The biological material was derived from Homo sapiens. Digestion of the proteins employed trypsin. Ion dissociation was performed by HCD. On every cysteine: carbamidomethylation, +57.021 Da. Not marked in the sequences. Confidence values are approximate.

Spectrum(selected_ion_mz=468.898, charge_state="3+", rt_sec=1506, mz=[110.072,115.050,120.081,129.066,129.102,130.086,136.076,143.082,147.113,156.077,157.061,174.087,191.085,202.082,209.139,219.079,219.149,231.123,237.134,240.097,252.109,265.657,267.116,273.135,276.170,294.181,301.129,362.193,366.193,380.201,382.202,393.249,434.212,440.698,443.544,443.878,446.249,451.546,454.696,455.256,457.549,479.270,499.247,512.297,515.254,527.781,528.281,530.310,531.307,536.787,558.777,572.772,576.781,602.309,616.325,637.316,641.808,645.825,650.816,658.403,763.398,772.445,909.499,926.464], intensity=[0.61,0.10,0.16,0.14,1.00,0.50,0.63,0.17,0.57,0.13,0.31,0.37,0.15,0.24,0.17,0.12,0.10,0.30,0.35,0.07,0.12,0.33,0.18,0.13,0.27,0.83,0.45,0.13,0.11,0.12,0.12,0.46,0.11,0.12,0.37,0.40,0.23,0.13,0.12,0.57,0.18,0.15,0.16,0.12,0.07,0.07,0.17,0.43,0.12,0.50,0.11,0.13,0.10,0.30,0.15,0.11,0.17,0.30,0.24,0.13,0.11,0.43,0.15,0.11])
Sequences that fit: {"NSMYHNKHVFK": "almost certain"}
Mods: none; Chemical formula: C63H93N19O16S; Calculated monoisotopic mass: 1403.6768 Da; Intensity explained: 67%; Protein match: Protein arginine N-methyltransferase 8 (PRMT8, Q9NR22); Species: Homo sapiens; Precursor neutral mass: 1403.672 Da
Annotated peaks: {"129.102": "y1-H2O", "294.181": "y2", "136.076": "immonium Y", "110.072": "immonium H", "147.113": "y1", "455.256": "y7++", "536.787": "y8++", "130.086": "y1-NH3", "393.249": "y3", "301.129": "int(YH)", "530.310": "y4", "772.445": "y6", "174.087": "a2", "237.134": "int(HV)", "265.657": "y4++", "602.309": "y9++", "645.825": "y10++", "276.170": "y2-H2O", "202.082": "b2", "209.139": "int(HV-CO)", "120.081": "immonium F", "909.499": "y7", "191.085": "int(SM-CO)", "479.270": "int(NKHV)", "273.135": "int(YH-CO)", "658.403": "y5", "512.297": "y4-H2O", "380.201": "int(HNK)", "252.109": "int(HN)", "219.079": "int(SM)", "637.316": "y10-NH3++"}